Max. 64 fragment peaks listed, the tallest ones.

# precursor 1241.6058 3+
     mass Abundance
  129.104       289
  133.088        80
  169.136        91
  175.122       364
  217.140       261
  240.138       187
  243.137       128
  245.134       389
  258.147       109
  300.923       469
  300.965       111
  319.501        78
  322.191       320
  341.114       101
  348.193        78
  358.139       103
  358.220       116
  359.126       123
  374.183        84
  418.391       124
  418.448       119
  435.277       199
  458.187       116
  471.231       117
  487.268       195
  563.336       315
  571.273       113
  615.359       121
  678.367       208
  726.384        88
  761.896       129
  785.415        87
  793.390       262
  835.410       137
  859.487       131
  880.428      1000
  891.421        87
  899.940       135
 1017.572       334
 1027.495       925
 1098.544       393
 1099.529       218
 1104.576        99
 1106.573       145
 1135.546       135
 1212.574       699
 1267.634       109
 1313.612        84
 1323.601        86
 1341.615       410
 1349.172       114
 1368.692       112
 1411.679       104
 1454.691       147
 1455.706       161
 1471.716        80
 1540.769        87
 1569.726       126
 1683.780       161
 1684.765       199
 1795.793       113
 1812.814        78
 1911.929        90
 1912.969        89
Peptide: LMIEKPFGTSYTTAEELQNDLENAFSDDQLFR
Confidence in the match: 99%
Also possible: none found
Modifications: none
Error: +13.4 ppm
Matched intensity: 73%
Cleavages seen: 27 of 31
Order not shown by the fragments: L1-M2, P6-F7, G8-T9, T13-A14
Peak identities: 175.122 [y1], 217.140 [a2], 240.138 [int(EK-H2O)], 243.137 [int(IE)], 245.134 [b2], 258.147 [int(EK)], 322.191 [y2], 348.193 [b6-NH3++], 358.139 [int(QND)], 358.220 [b3], 359.126 [int(DDQ)], 435.277 [y3], 487.268 [b4], 563.336 [y4], 615.359 [b5], 678.367 [y5], 726.384 [b13-H2O++], 761.896 [b14-H2O++], 793.390 [y6], 835.410 [b15++], 859.487 [b7], 880.428 [y7], 891.421 [b16-NH3++], 899.940 [b16++], 1017.572 [b9], 1027.495 [y8], 1098.544 [y9], 1104.576 [b10], 1212.574 [y10], 1267.634 [b11], 1323.601 [y11-H2O], 1341.615 [y11], 1368.692 [b12], 1454.691 [y12], 1455.706 [y12 M+1], 1540.769 [b14], 1569.726 [y13], 1683.780 [y14], 1911.929 [b17]

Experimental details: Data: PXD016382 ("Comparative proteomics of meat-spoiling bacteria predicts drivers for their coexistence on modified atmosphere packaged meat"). Sample conditions: material: bacterial cells; medium: meat simulation medium; time: exponential growth phase. Cleavage enzyme: trypsin. Instrument and fragmentation method: Q Exactive HF-X, HCD.